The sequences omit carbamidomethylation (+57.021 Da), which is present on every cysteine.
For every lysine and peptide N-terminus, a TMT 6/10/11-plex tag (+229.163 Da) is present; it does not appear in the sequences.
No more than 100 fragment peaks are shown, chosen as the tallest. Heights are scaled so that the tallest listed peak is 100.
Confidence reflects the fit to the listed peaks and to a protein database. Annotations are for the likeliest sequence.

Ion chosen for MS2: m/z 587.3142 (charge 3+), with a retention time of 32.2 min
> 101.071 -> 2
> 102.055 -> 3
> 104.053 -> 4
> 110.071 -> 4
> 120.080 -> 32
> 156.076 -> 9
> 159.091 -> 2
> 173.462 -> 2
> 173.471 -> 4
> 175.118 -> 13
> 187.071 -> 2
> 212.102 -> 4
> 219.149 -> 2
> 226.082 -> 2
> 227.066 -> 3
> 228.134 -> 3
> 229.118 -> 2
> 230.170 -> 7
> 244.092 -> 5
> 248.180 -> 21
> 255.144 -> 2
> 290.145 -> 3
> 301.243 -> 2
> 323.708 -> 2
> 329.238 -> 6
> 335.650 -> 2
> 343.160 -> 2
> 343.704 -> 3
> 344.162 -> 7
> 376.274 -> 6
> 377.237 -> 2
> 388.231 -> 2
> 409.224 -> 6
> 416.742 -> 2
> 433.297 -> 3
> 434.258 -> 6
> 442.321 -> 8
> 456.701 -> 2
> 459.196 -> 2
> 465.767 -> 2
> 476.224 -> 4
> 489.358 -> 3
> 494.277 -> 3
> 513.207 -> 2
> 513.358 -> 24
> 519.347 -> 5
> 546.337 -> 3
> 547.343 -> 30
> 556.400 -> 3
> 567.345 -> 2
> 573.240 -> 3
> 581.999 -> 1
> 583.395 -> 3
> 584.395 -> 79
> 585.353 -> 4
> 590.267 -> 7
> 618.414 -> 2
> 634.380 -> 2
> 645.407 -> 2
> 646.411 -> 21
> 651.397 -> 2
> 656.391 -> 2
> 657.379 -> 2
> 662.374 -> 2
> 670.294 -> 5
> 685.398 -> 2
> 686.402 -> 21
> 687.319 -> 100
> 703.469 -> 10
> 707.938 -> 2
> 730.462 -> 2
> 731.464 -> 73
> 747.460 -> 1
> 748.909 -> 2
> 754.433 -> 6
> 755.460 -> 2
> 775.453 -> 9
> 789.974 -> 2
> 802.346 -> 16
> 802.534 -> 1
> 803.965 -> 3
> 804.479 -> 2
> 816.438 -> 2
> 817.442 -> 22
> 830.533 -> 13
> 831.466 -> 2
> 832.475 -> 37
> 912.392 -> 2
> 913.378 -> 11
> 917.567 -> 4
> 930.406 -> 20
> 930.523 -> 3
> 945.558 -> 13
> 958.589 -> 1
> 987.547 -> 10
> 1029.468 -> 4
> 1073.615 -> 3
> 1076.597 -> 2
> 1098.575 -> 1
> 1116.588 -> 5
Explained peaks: 175.118 y1 +R; 290.145 y2 +D; 476.224 y3 +W; 590.267 y4 +N; 687.319 y5 +P; 344.162 y5^2; 802.346 y6 +D; 930.406 y7 +Q; 1029.468 y8 +V; 329.238 b1 +V; 442.321 b2 +L; 513.358 b3 +A; 584.395 b4 +A; 731.464 b5 +F; 830.533 b6 +V; 958.589 b7 +Q; 1073.615 b8 +D; 459.196 y3-NH3; 573.240 y4-NH3; 670.294 y5-NH3; 335.650 y5-NH3^2; 912.392 y7-H2O; 913.378 y7-NH3; 456.701 y7-H2O^2; 301.243 a1; 556.400 a4; 703.469 a5; 802.534 a6; 212.102 internal PN; 228.134 internal VQ; 244.092 internal QD; 343.160 internal VQD; 513.207 internal DPNW; 101.071 imm(Q); 120.080 imm(F); 159.091 imm(W); 230.170 cleaved tag
Candidates:
- VLAAFVQDPNWDR | 0.99
PTMs: only the fixed ones | Calculated monoisotopic mass: 1758.9256 Da | Mass error: -2.7 ppm | Intensity explained: 59% | Bonds covered: 12 of 12 | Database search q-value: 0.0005 | Protein: Sorting nexin-3 (CTHT_0011560, G0S0X3) | Residues whose order the peaks leave open: none

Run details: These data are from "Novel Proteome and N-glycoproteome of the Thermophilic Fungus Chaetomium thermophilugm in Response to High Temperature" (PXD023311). This sample is of Thermochaetoides thermophila origin. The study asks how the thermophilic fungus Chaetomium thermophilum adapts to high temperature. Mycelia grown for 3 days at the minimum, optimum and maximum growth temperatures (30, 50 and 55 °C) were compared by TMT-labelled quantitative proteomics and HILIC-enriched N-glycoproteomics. Sample details: strain: CGMCC 3.17990; material: mycelium; medium: CCM medium; time: 3 days growth; temperature: 30, 50 and 55 °C mixed in one TMT set; fraction: 11. The protease here was trypsin. Measured on Q Exactive Plus (HCD).